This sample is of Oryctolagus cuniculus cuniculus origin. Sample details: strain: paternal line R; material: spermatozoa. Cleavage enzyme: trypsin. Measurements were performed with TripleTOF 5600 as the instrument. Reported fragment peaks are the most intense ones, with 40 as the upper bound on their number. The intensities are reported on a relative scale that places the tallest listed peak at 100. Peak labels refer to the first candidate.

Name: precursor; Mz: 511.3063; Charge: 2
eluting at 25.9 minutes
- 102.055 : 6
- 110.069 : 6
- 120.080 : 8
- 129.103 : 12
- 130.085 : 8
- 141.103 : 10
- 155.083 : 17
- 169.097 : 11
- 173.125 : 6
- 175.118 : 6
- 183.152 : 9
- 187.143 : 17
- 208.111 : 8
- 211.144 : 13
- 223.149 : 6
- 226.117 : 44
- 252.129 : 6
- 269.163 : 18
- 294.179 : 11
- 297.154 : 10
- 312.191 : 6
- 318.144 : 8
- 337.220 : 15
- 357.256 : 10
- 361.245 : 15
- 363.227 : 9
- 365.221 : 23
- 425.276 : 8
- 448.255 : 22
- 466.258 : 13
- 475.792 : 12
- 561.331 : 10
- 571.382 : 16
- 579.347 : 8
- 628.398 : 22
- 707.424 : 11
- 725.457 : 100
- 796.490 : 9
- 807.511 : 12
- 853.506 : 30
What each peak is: 361.245 -> y(3); 571.382 -> y(5); 628.398 -> y(6); 725.457 -> y(7); 363.227 -> y(7)++; 796.490 -> y(8); 853.506 -> y(9); 475.792 -> y(10)++; 169.097 -> b(2); 226.117 -> b(3); 297.154 -> b(4); 129.103 -> y(1)-H2O; 130.085 -> y(1)-NH3; 208.111 -> b(3)-H2O; 141.103 -> a(2); 155.083 -> PG internal; 211.144 -> PL internal; 294.179 -> PLT-H2O internal; 312.191 -> PLT internal; 425.276 -> PLTL internal; 579.347 -> PGPLTL internal
Peptide: APGAPGPLTLK
Match probability: 99%
PTMs: none
Elemental formula: C47H80N12O13
Calculated mass: 1020.5968 Da
Error: +1.2 ppm
Share of listed intensity explained: 64%
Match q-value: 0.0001
Protein: Zyxin (ZYX, G1TNJ2)
Residues: 344-354
Species: Oryctolagus cuniculus
Measured neutral mass: 1020.598 Da
Order not fixed by the main ion series: P7-L8, T9-K11